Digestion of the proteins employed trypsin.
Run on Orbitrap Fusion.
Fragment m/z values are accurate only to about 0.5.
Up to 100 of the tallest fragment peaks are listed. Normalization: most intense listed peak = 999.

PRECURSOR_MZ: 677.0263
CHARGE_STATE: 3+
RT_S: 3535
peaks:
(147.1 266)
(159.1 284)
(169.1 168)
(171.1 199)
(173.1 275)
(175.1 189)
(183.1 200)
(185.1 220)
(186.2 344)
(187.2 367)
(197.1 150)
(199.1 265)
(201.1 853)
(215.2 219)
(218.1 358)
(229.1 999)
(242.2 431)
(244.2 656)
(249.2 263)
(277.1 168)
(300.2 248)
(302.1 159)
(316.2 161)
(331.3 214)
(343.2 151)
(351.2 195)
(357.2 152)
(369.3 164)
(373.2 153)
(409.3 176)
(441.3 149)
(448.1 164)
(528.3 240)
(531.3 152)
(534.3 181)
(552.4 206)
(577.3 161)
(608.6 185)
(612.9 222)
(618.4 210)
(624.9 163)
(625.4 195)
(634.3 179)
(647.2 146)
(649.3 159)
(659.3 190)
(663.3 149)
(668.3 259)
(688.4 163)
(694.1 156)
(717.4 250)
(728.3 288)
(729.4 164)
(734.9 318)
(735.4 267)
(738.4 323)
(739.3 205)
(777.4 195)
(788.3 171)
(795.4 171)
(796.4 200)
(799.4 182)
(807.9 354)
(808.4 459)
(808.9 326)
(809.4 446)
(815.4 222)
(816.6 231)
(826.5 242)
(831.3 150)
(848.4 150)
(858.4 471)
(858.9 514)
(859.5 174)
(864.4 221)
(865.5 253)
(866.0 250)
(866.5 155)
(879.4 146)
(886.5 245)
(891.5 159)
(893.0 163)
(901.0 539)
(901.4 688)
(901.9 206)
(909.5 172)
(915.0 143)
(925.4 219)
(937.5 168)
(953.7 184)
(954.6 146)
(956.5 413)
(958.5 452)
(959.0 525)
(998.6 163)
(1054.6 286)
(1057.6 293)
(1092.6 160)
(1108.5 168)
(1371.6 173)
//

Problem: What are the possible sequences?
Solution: IDANFDEAVTHVVSTVLKA
Probability: 99%
Runners-up: none in contention

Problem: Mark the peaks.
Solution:
218.1 y2
331.3 y3
531.3 y5
618.4 y6
717.4 y7
816.6 y8
953.7 y9
1054.6 y10
612.9 y12^2
734.9 y14^2
808.4 y15^2
865.5 y16^2
901.4 y17^2
959.0 y18^2
229.1 b2
300.2 b3
788.3 b7-NH3
858.4 b8-H2O
201.1 a2
577.3 y11^2 or y16^3

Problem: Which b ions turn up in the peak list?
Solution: b2 and b3.

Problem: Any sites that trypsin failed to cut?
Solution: Cleavage did not occur after K18; the total is 1.

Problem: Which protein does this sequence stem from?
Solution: Uncharacterized protein (Nmar_1601, A9A619), residues 92 to 110.